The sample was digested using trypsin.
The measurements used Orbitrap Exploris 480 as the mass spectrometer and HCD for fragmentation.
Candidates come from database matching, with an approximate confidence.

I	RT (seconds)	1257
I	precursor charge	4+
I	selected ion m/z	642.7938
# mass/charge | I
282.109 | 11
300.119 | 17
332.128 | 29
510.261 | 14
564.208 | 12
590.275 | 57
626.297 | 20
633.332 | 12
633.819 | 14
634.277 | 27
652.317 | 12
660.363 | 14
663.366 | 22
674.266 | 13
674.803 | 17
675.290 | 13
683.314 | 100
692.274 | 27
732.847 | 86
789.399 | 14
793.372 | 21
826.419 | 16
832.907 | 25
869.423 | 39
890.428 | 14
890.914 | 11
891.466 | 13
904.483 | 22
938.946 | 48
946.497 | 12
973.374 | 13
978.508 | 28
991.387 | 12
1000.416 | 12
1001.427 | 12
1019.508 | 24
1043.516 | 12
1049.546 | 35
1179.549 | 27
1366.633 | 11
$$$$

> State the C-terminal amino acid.
That is arginine (R).

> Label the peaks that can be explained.
282.11 = internal PDS-H2O, 300.12 = internal PDS, 332.13 = b3, 510.26 = y9++, 564.21 = b5, 590.28 = y10++, 626.30 = y16+++, 674.27 = b6-H2O, 674.80 = y11-NH3++, 683.31 = y11++, 692.27 = b6, 732.85 = y12++, 789.40 = y13++, 832.91 = y14++, 890.43 = y15++, 904.48 = y8, 938.95 = y16++, 973.37 = b9-H2O, 991.39 = b9, 1019.51 = y9, 1179.55 = y10

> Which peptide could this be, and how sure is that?
MAEMTQPDSIVWC[Carbamidomethyl]DGSEAEKKR
Chance of being right: 99%

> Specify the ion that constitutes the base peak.
The peak at m/z 683.314 belongs to y11++, i.e. the last 11 residues (WCDGSEAEKKR), charge 2+.

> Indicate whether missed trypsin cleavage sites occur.
2 missed, following K20 and K21.

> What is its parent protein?
Phosphoenolpyruvate carboxykinase [GTP] (pckG, A0AAE6KWQ7), residues 27 to 48.

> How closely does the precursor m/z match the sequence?
Error in ppm: +0.3 (calculated m/z 642.7936).